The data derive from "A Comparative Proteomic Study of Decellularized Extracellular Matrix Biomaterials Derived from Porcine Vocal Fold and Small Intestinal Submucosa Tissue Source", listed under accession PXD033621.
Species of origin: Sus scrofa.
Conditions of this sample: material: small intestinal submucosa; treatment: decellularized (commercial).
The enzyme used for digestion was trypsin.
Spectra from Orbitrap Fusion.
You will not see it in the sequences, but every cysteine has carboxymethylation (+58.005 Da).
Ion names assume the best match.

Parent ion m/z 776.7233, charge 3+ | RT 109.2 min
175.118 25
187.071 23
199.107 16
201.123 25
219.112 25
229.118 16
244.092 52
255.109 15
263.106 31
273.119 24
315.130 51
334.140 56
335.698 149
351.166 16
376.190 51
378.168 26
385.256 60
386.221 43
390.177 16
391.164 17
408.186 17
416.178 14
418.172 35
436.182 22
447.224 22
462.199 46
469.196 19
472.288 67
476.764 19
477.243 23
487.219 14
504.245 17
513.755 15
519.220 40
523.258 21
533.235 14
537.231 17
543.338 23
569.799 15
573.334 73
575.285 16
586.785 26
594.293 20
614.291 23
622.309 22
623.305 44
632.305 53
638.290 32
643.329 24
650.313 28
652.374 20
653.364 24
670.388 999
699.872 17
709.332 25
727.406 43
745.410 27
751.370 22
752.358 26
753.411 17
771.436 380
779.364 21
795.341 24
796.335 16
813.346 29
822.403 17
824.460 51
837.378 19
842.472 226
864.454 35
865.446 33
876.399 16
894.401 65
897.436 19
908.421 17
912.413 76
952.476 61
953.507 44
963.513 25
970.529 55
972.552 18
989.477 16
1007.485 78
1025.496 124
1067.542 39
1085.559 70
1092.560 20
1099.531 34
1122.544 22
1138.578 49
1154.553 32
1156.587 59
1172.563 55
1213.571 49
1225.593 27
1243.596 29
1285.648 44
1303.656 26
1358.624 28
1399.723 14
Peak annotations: 175.118 = y(1); 187.071 = int AD; 199.107 = int TP; 219.112 = int FA; 244.092 = int DQ; 255.109 = b(4)-H2O; 263.106 = int M[Dioxidation]V; 273.119 = b(4); 315.130 = int ADQ; 334.140 = int FAD; 335.698 = y(6)++; 376.190 = int IM[Dioxidation]V; 378.168 = int TIM[Dioxidation]; 385.256 = y(3); 386.221 = y(7)++; 408.186 = a(5); 416.178 = int DQAT; 418.172 = b(5)-H2O; 436.182 = b(5); 447.224 = int LFAD; 462.199 = int FADQ; 472.288 = y(4); 476.764 = y(9)-H2O++; 519.220 = b(6)-H2O; 523.258 = int M[Dioxidation]VLF; 537.231 = b(6); 569.799 = y(11)-H2O++; 573.334 = y(5); 632.305 = b(7)-H2O; 643.329 = y(12)-H2O++; 650.313 = b(7); 652.374 = y(6)-H2O; 653.364 = y(6)-NH3; 670.388 = y(6); 699.872 = y(13)-H2O++; 771.436 = y(7); 795.341 = b(8)-H2O; 813.346 = b(8); 824.460 = y(8)-H2O; 842.472 = y(8); 894.401 = b(9)-H2O; 912.413 = b(9); 953.507 = y(9)-NH3; 970.529 = y(9); 1007.485 = b(10)-H2O; 1025.496 = b(10); 1067.542 = y(10)-H2O; 1085.559 = y(10); 1138.578 = y(11)-H2O; 1154.553 = b(11)-H2O; 1156.587 = y(11); 1172.563 = b(11); 1225.593 = b(12)-H2O; 1243.596 = b(12); 1285.648 = y(12)-H2O; 1303.656 = y(12); 1358.624 = b(13); 1399.723 = y(13)-NH3
Call: GAGSYTIM[Dioxidation]VLFADQATPTSPIR
P(correct): 0.90
Also possible: nothing close
Modifications: dioxidation on M8
Chemical formula: C102H162N26O34S
Mass error: +0.6 ppm
Matched intensity: 79%
Bonds covered: 17 of 21